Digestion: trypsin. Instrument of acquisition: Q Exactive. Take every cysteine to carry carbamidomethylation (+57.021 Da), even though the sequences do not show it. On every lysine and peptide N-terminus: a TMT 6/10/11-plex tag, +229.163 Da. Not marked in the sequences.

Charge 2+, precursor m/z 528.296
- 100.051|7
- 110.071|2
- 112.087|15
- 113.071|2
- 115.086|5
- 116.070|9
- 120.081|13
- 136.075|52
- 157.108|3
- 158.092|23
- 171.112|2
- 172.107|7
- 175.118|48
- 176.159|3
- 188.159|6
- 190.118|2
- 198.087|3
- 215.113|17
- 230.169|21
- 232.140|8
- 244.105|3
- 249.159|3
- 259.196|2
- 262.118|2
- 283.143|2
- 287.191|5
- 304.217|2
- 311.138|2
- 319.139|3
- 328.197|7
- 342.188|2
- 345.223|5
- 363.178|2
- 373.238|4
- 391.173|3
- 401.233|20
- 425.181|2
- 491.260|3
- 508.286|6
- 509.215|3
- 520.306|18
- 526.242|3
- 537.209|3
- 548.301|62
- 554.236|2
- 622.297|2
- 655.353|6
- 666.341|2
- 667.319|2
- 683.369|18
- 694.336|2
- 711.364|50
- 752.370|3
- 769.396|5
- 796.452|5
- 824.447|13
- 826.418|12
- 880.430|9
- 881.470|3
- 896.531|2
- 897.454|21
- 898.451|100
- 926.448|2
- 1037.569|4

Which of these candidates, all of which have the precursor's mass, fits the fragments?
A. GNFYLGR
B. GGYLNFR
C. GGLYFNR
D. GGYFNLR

Final answer: A, GNFYLGR.

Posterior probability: 99%
Marked peaks: 112.087: immonium R-NH3, 120.081: immonium F, 136.075: immonium Y, 157.108: y1-H2O, 158.092: y1-NH3, 171.112: internal LG, 175.118: y1, 215.113: y2-NH3, 230.169: whole tag, 232.140: y2, 259.196: a1, 262.118: internal NF, 283.143: internal FY-CO, 287.191: b1, 311.138: internal FY, 328.197: y3-NH3, 345.223: y3, 373.238: a2, 401.233: b2, 425.181: internal NFY, 491.260: y4-NH3, 508.286: y4, 520.306: a3, 548.301: b3, 655.353: y5, 683.369: a4, 694.336: b4-NH3, 711.364: b4, 752.370: y6-NH3, 769.396: y6, 796.452: a5, 824.447: b5, 881.470: b6